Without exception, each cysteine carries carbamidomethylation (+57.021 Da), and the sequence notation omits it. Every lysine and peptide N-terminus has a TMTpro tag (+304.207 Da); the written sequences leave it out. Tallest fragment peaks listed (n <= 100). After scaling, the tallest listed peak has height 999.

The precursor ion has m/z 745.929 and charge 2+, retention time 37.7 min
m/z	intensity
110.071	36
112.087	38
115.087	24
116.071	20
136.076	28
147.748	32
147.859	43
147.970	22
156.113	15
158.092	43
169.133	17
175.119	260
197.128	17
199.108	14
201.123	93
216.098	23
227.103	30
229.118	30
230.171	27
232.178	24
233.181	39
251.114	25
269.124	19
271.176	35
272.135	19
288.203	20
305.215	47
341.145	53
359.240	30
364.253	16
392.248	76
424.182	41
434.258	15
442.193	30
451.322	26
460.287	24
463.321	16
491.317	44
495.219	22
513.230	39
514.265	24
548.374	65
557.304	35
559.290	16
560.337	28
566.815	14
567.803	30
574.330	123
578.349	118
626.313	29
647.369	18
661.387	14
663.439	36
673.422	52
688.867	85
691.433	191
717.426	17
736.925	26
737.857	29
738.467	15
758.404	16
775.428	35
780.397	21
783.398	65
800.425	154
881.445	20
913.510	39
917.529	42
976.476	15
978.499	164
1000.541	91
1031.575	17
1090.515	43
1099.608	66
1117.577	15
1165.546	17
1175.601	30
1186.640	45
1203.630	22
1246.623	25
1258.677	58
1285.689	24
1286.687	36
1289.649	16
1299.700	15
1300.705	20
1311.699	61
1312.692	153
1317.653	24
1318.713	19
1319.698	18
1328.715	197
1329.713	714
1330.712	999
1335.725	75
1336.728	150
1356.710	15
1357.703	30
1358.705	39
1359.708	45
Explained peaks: imm. R-NH3 (112.087) | y1-NH3 (158.092) | y1 (175.119) | y2-NH3 (271.176) | y2 (288.203) | tag ion (305.215) | internal PEN (341.145) | y3 (359.240) | a1 (364.253) | b1 (392.248) | internal PENT (442.193) | y4 (460.287) | a2 (463.321) | b2 (491.317) | internal PENTA (513.230) | y5-NH3 (557.304) | b3-H2O (560.337) | y5 (574.330) | b3 (578.349) | internal PENTAI (626.313) | a4 (663.439) | b4-H2O (673.422) | b4 (691.433) | prec-H2O++ (736.925) | y7-NH3 (783.398) | y7 (800.425) | y8 (913.510) | b6 (917.529) | y9 (1000.541) | b7 (1031.575) | y10 (1099.608) | b9-NH3 (1186.640) | b10-NH3 (1299.700) | b10-NH3 iso1 (1300.705)
Assignment: SVSLPENTAIR
P(correct): 99%
Could also be: none
Modified residues: only the fixed ones
Monoisotopic mass: 1489.8425 Da
Share of listed intensity explained: 32%
Bond coverage: 9 of 10
Measured neutral mass: 1489.843 Da
Peptide ends: one end was not made by the enzyme
Stretches of unproven order: P5-E6

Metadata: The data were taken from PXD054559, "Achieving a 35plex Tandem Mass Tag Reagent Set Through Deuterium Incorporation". Sampled organism(s): Homo sapiens. Conditions of this sample: material: cells. Digestion protease: trypsin. Ions fragmented via HCD.